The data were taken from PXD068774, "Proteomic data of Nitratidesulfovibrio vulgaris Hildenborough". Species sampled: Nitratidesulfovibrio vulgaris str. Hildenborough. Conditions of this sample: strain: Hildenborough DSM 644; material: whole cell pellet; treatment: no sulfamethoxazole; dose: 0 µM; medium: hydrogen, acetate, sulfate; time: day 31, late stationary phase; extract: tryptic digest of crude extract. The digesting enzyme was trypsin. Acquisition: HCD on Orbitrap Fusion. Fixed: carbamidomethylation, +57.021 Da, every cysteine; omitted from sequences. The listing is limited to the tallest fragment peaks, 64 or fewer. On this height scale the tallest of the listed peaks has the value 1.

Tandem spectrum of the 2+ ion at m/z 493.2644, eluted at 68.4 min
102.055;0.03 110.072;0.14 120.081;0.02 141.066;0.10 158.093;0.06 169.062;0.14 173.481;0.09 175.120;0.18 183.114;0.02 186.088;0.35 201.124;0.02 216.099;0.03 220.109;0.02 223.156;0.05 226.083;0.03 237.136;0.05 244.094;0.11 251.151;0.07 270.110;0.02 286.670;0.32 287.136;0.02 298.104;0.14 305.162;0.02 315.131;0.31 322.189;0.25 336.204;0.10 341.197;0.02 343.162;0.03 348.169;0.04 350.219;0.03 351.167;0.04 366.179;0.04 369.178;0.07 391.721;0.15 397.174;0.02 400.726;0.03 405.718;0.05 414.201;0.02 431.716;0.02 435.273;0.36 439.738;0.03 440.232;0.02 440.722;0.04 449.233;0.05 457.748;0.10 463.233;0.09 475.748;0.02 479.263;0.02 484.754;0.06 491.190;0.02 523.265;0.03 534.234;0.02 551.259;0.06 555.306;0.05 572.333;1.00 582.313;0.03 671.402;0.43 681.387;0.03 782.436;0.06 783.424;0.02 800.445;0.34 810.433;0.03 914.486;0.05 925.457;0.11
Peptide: ANEVHIFR (confident)
Calculated mass: 984.5141 Da | Error: +0.1 ppm | Explained intensity: 86% | Protein: Adenylyl-sulphate reductase, alpha subunit (aprA, Q72DT2) | Order not shown by the fragments: none
Marked peaks: 102.055 [imm. E], 110.072 [imm. H], 120.081 [imm. F], 158.093 [a(2)], 169.062 [b(2)-NH3], 175.120 [y(1)], 186.088 [b(2)], 216.099 [int NE-CO], 223.156 [int HI-CO], 226.083 [int NE-H2O], 237.136 [int VH], 244.094 [int NE], 251.151 [int HI], 286.670 [y(4)^2], 287.136 [a(3)], 298.104 [b(3)-NH3], 305.162 [y(2)-NH3], 315.131 [b(3)], 322.189 [y(2)], 336.204 [y(5)^2], 343.162 [int NEV], 348.169 [int EVH-H2O], 350.219 [int VHI], 366.179 [int EVH], 391.721 [y(6)-H2O^2], 397.174 [b(4)-NH3], 400.726 [y(6)^2], 414.201 [b(4)], 435.273 [y(3)], 449.233 [y(7)-NH3^2], 457.748 [y(7)^2], 479.263 [int EVHI], 484.754 [precursor-NH3^2], 523.265 [a(5)], 534.234 [b(5)-NH3], 551.259 [b(5)], 555.306 [y(4)-NH3], 572.333 [y(4)], 671.402 [y(5)], 782.436 [y(6)-H2O], 783.424 [y(6)-NH3], 800.445 [y(6)], 914.486 [y(7)]